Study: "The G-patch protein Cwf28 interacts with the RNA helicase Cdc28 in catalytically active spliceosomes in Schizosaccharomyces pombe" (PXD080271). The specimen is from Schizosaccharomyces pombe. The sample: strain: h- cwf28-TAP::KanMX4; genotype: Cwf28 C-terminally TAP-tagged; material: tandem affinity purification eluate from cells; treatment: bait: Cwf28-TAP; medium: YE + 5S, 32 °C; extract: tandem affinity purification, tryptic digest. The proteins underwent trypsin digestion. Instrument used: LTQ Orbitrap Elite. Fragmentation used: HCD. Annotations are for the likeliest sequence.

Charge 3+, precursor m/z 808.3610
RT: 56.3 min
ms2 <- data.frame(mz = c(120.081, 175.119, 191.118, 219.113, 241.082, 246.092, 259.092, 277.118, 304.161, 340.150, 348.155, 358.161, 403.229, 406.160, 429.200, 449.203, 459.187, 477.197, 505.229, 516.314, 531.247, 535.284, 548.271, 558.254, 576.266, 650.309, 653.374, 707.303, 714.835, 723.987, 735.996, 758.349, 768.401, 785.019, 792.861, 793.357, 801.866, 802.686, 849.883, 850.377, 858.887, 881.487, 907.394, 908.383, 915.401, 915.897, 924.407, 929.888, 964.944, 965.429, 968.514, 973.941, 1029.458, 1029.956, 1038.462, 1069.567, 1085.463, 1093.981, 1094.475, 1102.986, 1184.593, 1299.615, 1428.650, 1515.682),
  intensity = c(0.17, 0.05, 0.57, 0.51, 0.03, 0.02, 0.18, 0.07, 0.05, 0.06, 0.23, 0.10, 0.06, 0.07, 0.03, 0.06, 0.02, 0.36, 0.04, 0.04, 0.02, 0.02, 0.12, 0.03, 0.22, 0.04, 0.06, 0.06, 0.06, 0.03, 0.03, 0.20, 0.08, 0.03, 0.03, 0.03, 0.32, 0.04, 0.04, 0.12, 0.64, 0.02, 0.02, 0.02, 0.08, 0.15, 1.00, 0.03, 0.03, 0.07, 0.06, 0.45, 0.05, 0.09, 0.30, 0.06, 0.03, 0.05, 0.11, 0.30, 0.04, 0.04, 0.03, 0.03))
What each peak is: [(924.407, "y16^2"), (858.887, "y15^2"), (191.118, "a2"), (219.113, "b2"), (973.941, "y17^2"), (477.197, "b4"), (801.866, "y14^2"), (1102.986, "y19^2"), (1038.462, "y18^2"), (348.155, "b3"), (576.266, "b5"), (758.349, "y13^2"), (259.092, "EE internal"), (120.081, "immonium F"), (915.897, "y16-NH3^2"), (850.377, "y15-NH3^2"), (548.271, "a5"), (1094.475, "y19-NH3^2"), (358.161, "EEV internal"), (1029.956, "y18-NH3^2"), (768.401, "y6"), (915.401, "y16-H2O^2"), (406.160, "FEE internal"), (965.429, "y17-NH3^2"), (277.118, "FE internal"), (968.514, "y8"), (1069.567, "y9"), (707.303, "b6"), (653.374, "y5"), (714.835, "y12^2"), (340.150, "EEV-H2O internal"), (449.203, "a4"), (403.229, "y3"), (1029.458, "y18-H2O^2"), (1093.981, "y19-H2O^2"), (175.119, "y1"), (304.161, "y2"), (1299.615, "y11"), (849.883, "y15-H2O^2"), (516.314, "y4"), (1184.593, "y10"), (505.229, "FEEV internal"), (802.686, "parent-NH3^3"), (650.309, "y11^2"), (793.357, "y14-NH3^2"), (241.082, "EE-H2O internal"), (964.944, "y17-H2O^2"), (558.254, "b5-H2O"), (1515.682, "y13"), (792.861, "y14-H2O^2"), (1428.650, "y12"), (535.284, "y9^2"), (881.487, "y7"), (908.383, "b8"), (459.187, "b4-H2O"), (246.092, "MN internal")]
Match: AFEEVMNSSEDDTSIDHLVER
Estimated probability: 99%
Not ruled out: -
PTMs: none
Elemental formula: C100H155N27O41S
Calculated monoisotopic mass: 2422.0594 Da
Error: +0.7 ppm
Matched intensity: 97%
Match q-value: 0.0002
Protein: Serine/threonine-protein phosphatase 2B catalytic subunit (ppb1, Q12705)
Location: 526-546
Protein's organism: Schizosaccharomyces pombe
Neutral mass: 2422.061 Da
Order not shown by the fragments: A1-F2